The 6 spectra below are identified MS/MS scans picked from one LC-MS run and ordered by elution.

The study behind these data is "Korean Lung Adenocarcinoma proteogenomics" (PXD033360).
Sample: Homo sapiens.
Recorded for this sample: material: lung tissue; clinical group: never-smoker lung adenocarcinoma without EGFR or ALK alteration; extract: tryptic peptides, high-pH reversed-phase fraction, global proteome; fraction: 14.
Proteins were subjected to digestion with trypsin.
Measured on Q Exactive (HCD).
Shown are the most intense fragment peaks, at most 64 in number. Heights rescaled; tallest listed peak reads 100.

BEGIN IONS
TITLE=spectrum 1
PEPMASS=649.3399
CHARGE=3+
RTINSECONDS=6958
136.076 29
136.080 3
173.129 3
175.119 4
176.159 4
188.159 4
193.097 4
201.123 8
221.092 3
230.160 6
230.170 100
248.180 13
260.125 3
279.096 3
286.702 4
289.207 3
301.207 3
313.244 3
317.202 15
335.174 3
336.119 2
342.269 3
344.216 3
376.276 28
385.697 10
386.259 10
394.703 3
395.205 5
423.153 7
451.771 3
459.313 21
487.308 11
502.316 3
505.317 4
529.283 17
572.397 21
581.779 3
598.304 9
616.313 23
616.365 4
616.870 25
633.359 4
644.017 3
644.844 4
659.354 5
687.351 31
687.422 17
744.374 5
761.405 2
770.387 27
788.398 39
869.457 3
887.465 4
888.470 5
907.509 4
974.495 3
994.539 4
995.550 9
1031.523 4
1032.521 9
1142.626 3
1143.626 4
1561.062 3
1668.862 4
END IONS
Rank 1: [TMT6plex]-SPDSATVSGYDIM[Oxidation]K[TMT6plex] picked at isotope +1 (99%)
Modified residues: a TMT 6/10/11-plex tag on the N-terminus, oxidation on M13 and a TMT 6/10/11-plex tag on K14
Matched intensity: 72%
Bonds covered: 9 of 13
Precursor neutral mass: 1944.998 Da (M+1 peak)
Peak assignments:
y(1)	376.28
b(1)	317.20
b(3)	529.28
b(4)	616.31
b(5)	687.35
b(6)	788.40
b(7)	887.47
b(8)	974.50
b(9)	1031.52
y(2)-CH4SO	459.31
y(3)-CH4SO	572.40
y(4)-CH4SO	687.42
y(6)-CH4SO	907.51
y(7)-CH4SO	994.54
b(4)-H2O	598.30
b(6)-H2O	770.39
b(7)-H2O	869.46
a(1)	289.21
a(2)	386.26
a(5)	659.35
SAT internal	260.13
GYD internal	336.12
SGYD internal	423.15
immonium Y	136.08
intact tag	230.17
b(7) isotope	888.47
y(7)-CH4SO isotope	995.55
b(9) isotope	1032.52

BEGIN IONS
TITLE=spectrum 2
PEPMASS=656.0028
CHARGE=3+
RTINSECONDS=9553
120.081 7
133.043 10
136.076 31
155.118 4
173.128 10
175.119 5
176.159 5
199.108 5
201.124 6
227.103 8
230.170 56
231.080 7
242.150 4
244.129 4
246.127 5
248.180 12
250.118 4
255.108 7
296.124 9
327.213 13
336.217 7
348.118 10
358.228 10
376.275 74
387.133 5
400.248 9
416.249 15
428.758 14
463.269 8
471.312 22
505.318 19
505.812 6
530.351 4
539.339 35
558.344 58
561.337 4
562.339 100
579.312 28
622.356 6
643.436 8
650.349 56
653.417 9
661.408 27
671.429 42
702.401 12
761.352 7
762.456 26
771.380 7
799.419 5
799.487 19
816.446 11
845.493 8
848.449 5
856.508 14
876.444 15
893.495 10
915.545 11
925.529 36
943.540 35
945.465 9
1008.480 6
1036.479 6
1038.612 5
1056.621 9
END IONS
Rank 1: [TMT6plex]-WYAPEC[Carbamidomethyl]INYYK[TMT6plex] picked at isotope +1 (99%)
Modified residues: a TMT 6/10/11-plex tag on the N-terminus, carbamidomethylation on C6 and a TMT 6/10/11-plex tag on K11
Matched intensity: 36%
Bonds covered: 9 of 10
Precursor neutral mass: 1964.987 Da (M+1 peak)
Peak assignments:
y(1)	376.28
y(2)	539.34
y(3)	702.40
y(4)	816.45
b(1)	416.25
b(2)	579.31
b(3)	650.35
b(5)	876.44
b(6)	1036.48
y(4)-NH3	799.42
a(3)	622.36
a(5)	848.45
a(6)	1008.48
PEC[Carbamidomethyl] internal	387.13
immonium C(cam)	133.04
immonium Y	136.08
intact tag	230.17

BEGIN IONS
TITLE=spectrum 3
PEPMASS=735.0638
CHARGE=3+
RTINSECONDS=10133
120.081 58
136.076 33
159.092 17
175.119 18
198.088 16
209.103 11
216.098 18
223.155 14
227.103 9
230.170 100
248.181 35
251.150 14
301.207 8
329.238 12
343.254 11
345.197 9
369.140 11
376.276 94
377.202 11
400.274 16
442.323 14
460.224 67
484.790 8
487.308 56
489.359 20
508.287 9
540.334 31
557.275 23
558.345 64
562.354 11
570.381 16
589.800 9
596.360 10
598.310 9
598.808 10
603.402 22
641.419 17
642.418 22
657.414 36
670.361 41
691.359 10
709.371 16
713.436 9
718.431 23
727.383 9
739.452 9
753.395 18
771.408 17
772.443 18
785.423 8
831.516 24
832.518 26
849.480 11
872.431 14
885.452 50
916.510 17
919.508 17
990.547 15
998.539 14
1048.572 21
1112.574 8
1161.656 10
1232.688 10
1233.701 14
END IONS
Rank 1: [TMT6plex]-DDPLTNLNTAFDVAE[Dehydrated]K[TMT6plex] (90%)
Modified residues: a TMT 6/10/11-plex tag on the N-terminus, dehydration on E15 and a TMT 6/10/11-plex tag on K16
Precursor mass error: +5.5 ppm
Matched intensity: 55%
Bonds covered: 15 of 15
Precursor neutral mass: 2202.170 Da
Peak assignments:
y(1)	376.28
y(2)	487.31
y(3)	558.35
y(4)	657.41
y(5)	772.44
y(6)	919.51
y(7)	990.55
b(1)	345.20
b(2)	460.22
b(3)	557.28
b(4)	670.36
b(5)	771.41
b(6)	885.45
b(7)	998.54
b(8)	1112.57
y(3)-H2O	540.33
b(5)-H2O	753.40
TN-H2O internal	198.09
TN internal	216.10
immonium F	120.08
intact tag	230.17

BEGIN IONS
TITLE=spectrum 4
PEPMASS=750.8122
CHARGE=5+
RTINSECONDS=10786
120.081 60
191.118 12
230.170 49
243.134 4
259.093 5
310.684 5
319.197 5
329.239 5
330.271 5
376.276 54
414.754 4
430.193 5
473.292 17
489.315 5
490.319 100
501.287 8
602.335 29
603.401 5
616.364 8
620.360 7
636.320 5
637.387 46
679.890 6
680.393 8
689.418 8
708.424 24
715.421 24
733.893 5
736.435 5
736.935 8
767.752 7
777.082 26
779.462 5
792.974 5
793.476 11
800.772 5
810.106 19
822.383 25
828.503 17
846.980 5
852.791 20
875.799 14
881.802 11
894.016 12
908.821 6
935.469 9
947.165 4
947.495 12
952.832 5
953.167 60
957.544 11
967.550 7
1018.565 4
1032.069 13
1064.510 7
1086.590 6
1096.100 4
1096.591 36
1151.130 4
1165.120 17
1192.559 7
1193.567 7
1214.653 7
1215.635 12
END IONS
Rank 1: [TMT6plex]-VGTDLLEEEITK[TMT6plex]FEEHVQSVDIAAFNK[TMT6plex] picked at isotope +1 (98%)
Modified residues: a TMT 6/10/11-plex tag on the N-terminus, a TMT 6/10/11-plex tag on K12 and a TMT 6/10/11-plex tag on K27
Matched intensity: 76%
Bonds covered: 21 of 26
Precursor neutral mass: 3749.025 Da (M+1 peak)
Peak assignments:
y(1)	376.28
y(2)	490.32
y(3)	637.39
y(3)^2+	319.20
y(4)	708.42
y(5)	779.46
b(1)	329.24
b(4)	602.34
b(5)	715.42
b(6)	828.50
b(7)	957.54
b(8)	1086.59
b(9)	1215.64
b(12)^2+	894.02
b(13)^2+	967.55
b(14)^2+	1032.07
b(15)^2+	1096.59
b(16)^2+	1165.12
b(16)^3+	777.08
b(17)^2+	1214.65
b(17)^3+	810.11
b(18)^3+	852.79
b(19)^3+	881.80
b(21)^3+	953.17
y(2)-NH3	473.29
y(3)-NH3	620.36
y(3)-NH3^2+	310.68
LE internal	243.13
EE internal	259.09
QSVD internal	430.19
immonium F	120.08
intact tag	230.17

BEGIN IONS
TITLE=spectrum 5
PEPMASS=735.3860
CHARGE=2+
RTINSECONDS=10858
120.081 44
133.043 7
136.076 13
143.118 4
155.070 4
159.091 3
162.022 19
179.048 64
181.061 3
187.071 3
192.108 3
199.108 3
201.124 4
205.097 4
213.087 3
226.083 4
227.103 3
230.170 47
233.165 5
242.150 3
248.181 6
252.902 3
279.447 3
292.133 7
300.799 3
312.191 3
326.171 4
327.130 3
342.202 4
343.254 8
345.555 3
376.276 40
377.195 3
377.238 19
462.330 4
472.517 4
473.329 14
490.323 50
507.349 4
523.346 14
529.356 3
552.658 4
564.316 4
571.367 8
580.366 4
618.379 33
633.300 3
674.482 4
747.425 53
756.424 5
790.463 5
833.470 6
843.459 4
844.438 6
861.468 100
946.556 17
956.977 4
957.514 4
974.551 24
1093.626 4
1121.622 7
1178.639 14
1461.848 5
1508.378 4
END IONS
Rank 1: [TMT6plex]-FIQENIFGIC[Carbamidomethyl] (99%)
Modified residues: a TMT 6/10/11-plex tag on the N-terminus and carbamidomethylation on C10
Precursor mass error: -0.9 ppm
Matched intensity: 68%
Bonds covered: 9 of 9
Precursor neutral mass: 1468.757 Da
Peak assignments:
y(1)	179.05
y(2)	292.13
b(1)	377.24
b(2)	490.32
b(3)	618.38
b(4)	747.43
b(5)	861.47
b(6)	974.55
b(7)	1121.62
b(8)	1178.64
b(5)-H2O	843.46
b(5)-NH3	844.44
a(2)	462.33
a(5)	833.47
a(6)	946.56
a(7)	1093.63
FG internal	205.10
IQ internal	242.15
immonium F	120.08
immonium C(cam)	133.04
intact tag	230.17

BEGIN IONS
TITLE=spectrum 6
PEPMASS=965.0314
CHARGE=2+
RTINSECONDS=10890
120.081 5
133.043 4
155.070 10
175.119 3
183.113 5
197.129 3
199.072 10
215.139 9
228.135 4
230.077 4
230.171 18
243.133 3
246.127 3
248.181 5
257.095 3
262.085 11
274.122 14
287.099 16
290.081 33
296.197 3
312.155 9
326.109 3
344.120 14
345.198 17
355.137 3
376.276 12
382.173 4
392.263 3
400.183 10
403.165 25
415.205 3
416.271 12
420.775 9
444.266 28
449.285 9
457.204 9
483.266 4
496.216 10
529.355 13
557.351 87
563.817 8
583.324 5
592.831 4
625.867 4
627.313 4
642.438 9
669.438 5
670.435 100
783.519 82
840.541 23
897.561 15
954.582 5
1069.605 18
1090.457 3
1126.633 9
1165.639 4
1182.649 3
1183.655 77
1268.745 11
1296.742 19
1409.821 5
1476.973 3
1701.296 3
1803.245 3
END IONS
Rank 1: [TMT6plex]-DVLILGGGDGGILC[Carbamidomethyl]EIV (99%)
Modified residues: a TMT 6/10/11-plex tag on the N-terminus and carbamidomethylation on C14
Precursor mass error: -0.5 ppm
Matched intensity: 78%
Bonds covered: 13 of 16
Precursor neutral mass: 1928.048 Da
Peak assignments:
b(1)	345.20
b(2)	444.27
b(3)	557.35
b(4)	670.44
b(5)	783.52
b(6)	840.54
b(7)	897.56
b(8)	954.58
b(9)	1069.61
b(10)	1126.63
b(11)	1183.66
b(12)	1296.74
b(13)	1409.82
b(11)-H2O	1165.64
a(2)	416.27
a(3)	529.36
a(4)	642.44
a(12)	1268.75
EI-CO internal	215.14
LGG internal	228.14
GGD internal	230.08
EI internal	243.13
LC[Carbamidomethyl]-CO internal	246.13
C[Carbamidomethyl]E-CO internal	262.09
LC[Carbamidomethyl] internal	274.12
GGGD internal	287.10
C[Carbamidomethyl]E internal	290.08
LC[Carbamidomethyl]E internal	403.17
immonium C(cam)	133.04
intact tag	230.17